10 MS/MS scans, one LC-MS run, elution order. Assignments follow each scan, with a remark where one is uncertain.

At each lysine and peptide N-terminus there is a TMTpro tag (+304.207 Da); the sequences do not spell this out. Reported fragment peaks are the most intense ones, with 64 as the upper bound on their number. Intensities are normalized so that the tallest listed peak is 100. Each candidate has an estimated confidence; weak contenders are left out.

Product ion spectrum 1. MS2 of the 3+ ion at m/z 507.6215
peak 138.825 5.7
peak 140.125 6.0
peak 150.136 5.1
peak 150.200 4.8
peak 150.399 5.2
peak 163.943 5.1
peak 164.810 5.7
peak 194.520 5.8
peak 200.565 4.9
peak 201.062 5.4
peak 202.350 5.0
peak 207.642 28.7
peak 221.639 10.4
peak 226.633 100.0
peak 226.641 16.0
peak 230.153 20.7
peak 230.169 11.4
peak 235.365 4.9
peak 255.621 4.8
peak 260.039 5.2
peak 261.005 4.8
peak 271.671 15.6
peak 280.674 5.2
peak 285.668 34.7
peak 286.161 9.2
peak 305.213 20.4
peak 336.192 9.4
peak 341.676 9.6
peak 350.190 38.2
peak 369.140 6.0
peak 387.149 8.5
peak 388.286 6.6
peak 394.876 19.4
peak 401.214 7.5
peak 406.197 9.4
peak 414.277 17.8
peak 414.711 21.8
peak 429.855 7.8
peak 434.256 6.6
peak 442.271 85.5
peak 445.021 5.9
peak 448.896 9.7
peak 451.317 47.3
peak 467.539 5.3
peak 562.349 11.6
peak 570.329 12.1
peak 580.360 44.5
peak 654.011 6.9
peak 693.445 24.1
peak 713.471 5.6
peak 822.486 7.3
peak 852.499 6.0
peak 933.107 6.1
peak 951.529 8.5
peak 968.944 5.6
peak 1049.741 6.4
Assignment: HQEELEK (0.99)
Formula: C54[13C]14H111N13[15N]4O21 | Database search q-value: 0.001 | Precursor neutral mass: 1519.843 Da
Annotated peaks: 451.317: y1, 580.360: y2, 693.445: y3, 822.486: y4, 951.529: y5, 442.271: b1, 221.639: b1^2, 570.329: b2, 285.668: b2^2, 350.190: b3^2, 414.711: b4^2, 562.349: y2-H2O, 341.676: b3-NH3^2, 406.197: b4-NH3^2, 414.277: a1, 369.140: internal-QEE-H2O, 387.149: internal-QEE, 305.213: cleaved tag

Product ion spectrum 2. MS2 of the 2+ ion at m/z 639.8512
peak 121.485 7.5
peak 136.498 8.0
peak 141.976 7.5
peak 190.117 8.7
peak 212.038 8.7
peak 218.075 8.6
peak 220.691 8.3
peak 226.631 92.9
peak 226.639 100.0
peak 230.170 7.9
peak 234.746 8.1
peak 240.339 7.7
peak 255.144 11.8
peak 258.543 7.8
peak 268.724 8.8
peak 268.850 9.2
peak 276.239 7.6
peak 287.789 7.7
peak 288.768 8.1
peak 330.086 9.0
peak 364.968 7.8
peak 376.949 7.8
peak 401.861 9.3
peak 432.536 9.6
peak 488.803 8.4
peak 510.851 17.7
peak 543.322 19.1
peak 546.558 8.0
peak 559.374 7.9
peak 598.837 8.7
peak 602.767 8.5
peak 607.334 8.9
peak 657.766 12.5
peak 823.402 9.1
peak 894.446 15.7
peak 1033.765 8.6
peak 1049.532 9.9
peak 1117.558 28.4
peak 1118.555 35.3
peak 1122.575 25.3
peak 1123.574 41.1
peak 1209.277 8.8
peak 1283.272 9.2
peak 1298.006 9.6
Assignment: GSSAESALPR (0.90)
Formula: C47[13C]7H92N14[15N]2O19 | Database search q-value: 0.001 | Precursor neutral mass: 1277.688 Da
Annotated peaks: 543.322: y5, 607.334: b4, 823.402: b6, 894.446: b7, 255.144: y2-NH3

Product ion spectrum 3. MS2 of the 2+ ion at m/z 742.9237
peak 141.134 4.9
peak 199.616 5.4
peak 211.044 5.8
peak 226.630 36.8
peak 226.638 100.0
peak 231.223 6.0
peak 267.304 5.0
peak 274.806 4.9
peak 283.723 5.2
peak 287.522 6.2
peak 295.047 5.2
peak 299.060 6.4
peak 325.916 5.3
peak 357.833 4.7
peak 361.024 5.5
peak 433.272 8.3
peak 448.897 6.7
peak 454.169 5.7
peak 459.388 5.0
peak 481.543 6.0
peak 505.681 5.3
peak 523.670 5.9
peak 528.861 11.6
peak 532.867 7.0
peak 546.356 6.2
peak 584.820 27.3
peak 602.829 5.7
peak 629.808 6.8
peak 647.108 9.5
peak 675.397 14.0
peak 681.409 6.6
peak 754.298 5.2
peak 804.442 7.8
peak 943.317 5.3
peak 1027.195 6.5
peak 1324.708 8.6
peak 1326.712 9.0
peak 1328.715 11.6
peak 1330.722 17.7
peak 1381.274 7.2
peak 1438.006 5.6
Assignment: QLEEETK (0.90)
Formula: C52[13C]14H111N11[15N]4O22 | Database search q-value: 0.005 | Precursor neutral mass: 1483.833 Da
Annotated peaks: 681.409: y3, 433.272: b1, 546.356: b2, 675.397: b3, 804.442: b4

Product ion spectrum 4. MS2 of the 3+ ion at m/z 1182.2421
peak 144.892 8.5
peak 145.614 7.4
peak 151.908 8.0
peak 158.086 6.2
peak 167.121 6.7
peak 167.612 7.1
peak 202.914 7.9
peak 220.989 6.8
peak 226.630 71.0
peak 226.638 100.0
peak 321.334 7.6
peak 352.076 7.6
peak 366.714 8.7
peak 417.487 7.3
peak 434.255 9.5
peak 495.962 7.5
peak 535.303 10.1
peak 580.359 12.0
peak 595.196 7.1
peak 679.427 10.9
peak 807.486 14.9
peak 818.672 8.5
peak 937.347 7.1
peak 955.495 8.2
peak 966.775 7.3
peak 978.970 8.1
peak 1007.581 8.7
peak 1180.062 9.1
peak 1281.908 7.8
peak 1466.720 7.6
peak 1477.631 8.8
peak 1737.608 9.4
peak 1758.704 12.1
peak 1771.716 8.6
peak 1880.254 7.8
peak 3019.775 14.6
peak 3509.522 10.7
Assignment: ETPWHGQGQDQGQGPSQESAAEQGAVEK (0.60) / anything else (0.40)
Precursor neutral mass: 3543.704 Da
Annotated peaks: 580.359: y2, 679.427: y3, 807.486: y5, 434.255: b1, 535.303: b2, 955.495: b5

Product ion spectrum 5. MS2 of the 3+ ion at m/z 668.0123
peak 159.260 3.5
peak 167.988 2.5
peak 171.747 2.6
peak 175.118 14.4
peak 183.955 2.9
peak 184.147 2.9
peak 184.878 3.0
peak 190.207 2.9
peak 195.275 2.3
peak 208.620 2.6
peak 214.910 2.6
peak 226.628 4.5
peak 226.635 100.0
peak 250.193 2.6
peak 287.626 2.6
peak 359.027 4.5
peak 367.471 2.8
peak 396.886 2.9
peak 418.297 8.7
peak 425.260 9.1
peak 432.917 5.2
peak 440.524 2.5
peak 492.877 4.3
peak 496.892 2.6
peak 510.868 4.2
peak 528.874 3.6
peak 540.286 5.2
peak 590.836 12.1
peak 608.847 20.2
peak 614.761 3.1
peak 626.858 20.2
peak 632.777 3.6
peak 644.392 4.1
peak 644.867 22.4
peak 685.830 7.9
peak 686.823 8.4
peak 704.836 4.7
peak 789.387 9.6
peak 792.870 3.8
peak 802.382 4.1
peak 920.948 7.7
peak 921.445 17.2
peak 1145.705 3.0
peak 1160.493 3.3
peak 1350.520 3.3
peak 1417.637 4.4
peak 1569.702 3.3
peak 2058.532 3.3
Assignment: IPEGERVDFDDIHR (0.90)
Formula: C81[13C]7H137N23[15N]2O28 | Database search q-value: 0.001 | Precursor neutral mass: 2001.015 Da
Annotated peaks: 175.118: y1, 425.260: y3, 540.286: y4, 802.382: y6, 792.870: y13^2, 418.297: b1, 644.392: b3, 789.387: b11^2

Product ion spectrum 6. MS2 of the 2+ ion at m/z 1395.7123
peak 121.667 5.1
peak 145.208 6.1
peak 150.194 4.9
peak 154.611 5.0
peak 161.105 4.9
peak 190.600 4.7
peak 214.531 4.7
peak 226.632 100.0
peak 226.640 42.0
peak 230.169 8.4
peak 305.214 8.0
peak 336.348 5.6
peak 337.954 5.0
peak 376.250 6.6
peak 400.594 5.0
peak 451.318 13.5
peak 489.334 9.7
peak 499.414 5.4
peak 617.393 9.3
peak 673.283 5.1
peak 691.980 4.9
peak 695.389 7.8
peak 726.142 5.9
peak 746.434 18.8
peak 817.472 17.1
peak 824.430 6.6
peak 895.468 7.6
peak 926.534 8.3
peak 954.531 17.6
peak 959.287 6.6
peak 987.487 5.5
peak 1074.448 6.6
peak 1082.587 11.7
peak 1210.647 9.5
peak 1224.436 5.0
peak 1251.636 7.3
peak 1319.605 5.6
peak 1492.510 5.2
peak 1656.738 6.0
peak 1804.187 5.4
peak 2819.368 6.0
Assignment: ALQEAHQQTLDDLQAEEDK (0.90)
Formula: C106[13C]14H194N28[15N]4O43 | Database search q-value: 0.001 | Precursor neutral mass: 2789.410 Da
Annotated peaks: 451.318: y1, 695.389: y3, 824.430: y4, 895.468: y5, 1251.636: y8, 987.487: y14^2, 376.250: b1, 489.334: b2, 617.393: b3, 746.434: b4, 817.472: b5, 954.531: b6, 1082.587: b7, 1210.647: b8, 926.534: a6, 305.214: cleaved tag

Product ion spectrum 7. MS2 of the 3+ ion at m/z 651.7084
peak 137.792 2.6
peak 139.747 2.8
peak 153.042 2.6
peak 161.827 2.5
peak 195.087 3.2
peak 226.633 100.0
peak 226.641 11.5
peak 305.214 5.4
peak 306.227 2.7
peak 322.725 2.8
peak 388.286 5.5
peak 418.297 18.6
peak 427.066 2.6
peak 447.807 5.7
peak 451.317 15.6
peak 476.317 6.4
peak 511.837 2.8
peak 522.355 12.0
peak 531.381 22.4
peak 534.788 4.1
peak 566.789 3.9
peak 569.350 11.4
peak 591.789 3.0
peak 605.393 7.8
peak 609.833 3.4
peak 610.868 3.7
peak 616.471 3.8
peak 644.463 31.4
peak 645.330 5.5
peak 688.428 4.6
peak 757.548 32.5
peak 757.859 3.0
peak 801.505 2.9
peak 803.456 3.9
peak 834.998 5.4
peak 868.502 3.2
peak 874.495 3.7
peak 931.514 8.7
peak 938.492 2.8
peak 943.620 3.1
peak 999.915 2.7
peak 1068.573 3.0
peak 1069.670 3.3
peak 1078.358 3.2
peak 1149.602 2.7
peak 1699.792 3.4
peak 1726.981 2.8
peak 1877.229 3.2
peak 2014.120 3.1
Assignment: LLLLHGADM[Oxidation]M[Oxidation]AK (0.99)
Formula: C74[13C]14H151N17[15N]4O23S2 | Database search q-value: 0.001 | Precursor neutral mass: 1952.103 Da
Annotated peaks: 451.317: y1, 522.355: y2, 418.297: b1, 531.381: b2, 644.463: b3, 757.548: b4, 447.807: b5^2, 476.317: b6^2, 511.837: b7^2, 569.350: b8^2, 605.393: y3-CH4SO, 938.492: y6-CH4SO, 616.471: a3, 305.214: cleaved tag

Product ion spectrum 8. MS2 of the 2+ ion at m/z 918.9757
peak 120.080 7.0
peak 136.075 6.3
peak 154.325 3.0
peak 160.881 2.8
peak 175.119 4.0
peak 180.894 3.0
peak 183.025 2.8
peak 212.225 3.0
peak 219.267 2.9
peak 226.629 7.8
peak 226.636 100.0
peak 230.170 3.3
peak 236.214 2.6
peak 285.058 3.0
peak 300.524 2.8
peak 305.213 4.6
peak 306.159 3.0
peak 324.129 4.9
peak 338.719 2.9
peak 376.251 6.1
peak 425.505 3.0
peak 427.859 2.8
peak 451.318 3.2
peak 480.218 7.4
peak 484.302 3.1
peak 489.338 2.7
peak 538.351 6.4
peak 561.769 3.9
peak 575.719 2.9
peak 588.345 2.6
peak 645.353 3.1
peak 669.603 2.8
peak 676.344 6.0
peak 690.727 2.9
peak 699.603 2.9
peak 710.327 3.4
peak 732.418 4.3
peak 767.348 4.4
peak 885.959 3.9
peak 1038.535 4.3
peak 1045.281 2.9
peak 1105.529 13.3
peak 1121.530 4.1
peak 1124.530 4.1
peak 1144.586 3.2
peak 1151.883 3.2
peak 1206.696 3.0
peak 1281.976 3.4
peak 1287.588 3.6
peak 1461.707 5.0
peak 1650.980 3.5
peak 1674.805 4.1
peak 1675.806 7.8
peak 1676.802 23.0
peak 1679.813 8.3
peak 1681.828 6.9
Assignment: ALQDTQAEIQEMR (0.90)
Formula: C70[13C]7H130N20[15N]2O27S | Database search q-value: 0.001 | Precursor neutral mass: 1835.937 Da
Annotated peaks: 175.119: y1, 306.159: y2, 676.344: y5, 1105.529: y9, 1461.707: y12, 376.251: b1, 489.338: b2, 732.418: b4, 1144.586: b8-NH3, 305.213: cleaved tag

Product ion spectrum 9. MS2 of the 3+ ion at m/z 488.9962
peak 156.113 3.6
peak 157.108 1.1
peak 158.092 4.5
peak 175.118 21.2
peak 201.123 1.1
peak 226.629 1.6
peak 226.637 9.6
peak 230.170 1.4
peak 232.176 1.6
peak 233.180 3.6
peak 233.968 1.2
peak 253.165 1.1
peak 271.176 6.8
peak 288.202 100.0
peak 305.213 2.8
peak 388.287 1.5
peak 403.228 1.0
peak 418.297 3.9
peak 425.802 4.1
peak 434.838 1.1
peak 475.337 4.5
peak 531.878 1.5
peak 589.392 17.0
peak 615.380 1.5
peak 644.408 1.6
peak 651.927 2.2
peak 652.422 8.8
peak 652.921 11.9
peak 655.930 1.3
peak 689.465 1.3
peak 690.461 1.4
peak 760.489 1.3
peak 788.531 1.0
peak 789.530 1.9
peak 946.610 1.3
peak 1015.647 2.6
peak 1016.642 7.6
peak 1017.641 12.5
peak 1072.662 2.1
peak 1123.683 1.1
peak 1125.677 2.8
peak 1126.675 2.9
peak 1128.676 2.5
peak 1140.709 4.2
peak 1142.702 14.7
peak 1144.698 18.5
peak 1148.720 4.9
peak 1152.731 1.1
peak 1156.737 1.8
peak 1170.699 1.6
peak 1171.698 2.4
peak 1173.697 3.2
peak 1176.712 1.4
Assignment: LKVLDLR (0.90) / LKVIDLR (0.05)
I/L variants: identical fragment masses.
Formula: C55[13C]14H123N13[15N]4O16 | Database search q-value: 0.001 | Precursor neutral mass: 1463.967 Da
Annotated peaks (best match): 175.118: y1, 288.202: y2, 403.228: y3, 615.380: y5, 418.297: b1, 425.802: b2^2, 475.337: b3^2, 531.878: b4^2, 589.392: b5^2, 157.108: y1-H2O, 158.092: y1-NH3, 271.176: y2-NH3, 760.489: internal-KVLD, 305.213: cleaved tag

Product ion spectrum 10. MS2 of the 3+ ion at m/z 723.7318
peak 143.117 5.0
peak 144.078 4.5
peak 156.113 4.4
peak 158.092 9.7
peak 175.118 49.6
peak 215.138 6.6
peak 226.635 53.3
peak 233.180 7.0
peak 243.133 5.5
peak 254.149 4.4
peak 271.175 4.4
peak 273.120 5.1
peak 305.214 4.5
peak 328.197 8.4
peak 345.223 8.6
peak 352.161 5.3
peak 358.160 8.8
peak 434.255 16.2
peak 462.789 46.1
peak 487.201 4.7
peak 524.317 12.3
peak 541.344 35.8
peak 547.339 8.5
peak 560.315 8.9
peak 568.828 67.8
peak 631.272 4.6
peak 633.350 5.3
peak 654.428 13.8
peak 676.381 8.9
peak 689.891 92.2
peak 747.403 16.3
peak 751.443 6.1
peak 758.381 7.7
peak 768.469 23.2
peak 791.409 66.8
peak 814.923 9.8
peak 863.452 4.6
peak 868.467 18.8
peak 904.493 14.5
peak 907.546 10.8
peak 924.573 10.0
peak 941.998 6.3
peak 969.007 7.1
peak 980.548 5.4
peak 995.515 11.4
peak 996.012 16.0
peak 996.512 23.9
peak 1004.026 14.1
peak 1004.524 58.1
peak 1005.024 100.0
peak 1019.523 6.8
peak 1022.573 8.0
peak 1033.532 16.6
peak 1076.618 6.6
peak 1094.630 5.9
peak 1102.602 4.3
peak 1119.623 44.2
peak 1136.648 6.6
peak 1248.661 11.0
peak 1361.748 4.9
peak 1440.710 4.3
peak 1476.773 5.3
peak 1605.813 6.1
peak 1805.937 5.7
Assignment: ELEDIEPDRNLPVGLR (0.99)
Formula: C88[13C]7H158N24[15N]2O31 | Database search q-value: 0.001 | Precursor neutral mass: 2168.174 Da
Annotated peaks: 175.118: y1, 345.223: y3, 541.344: y5, 271.175: y5^2, 654.428: y6, 768.469: y7, 924.573: y8, 462.789: y8^2, 1136.648: y10, 568.828: y10^2, 633.350: y11^2, 689.891: y12^2, 747.403: y13^2, 868.467: y15^2, 434.255: b1, 547.339: b2, 676.381: b3, 791.409: b4, 904.493: b5, 1033.532: b6, 758.381: b10^2, 814.923: b11^2, 863.452: b12^2, 158.092: y1-NH3, 328.197: y3-NH3, 524.317: y5-NH3, 751.443: y7-NH3, 907.546: y8-NH3, 1022.573: y9-NH3, 1119.623: y10-NH3, 560.315: y10-NH3^2, 1248.661: y11-NH3, 1361.748: y12-NH3, 1476.773: y13-NH3, 1605.813: y14-NH3, 215.138: internal-LE-CO, 243.133: internal-LE, 254.149: internal-PVG, 358.160: internal-LED, 487.201: internal-EDIE, 305.214: cleaved tag

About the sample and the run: Organism of origin: Mus musculus. The study examines how protein solubility changes in mouse soleus muscle during aging, profiling soluble and insoluble (insolubilome) protein fractions. Samples were multiplexed with 18-plex TMT, so each run holds a mix of conditions; the runs are basic pH reverse phase fractions of one TMT mix. The sample: run type: fraction series; material: soleus muscle; fraction: 42. The sample was digested using trypsin. MS instrument: Orbitrap Exploris 480 | fragmentation: HCD.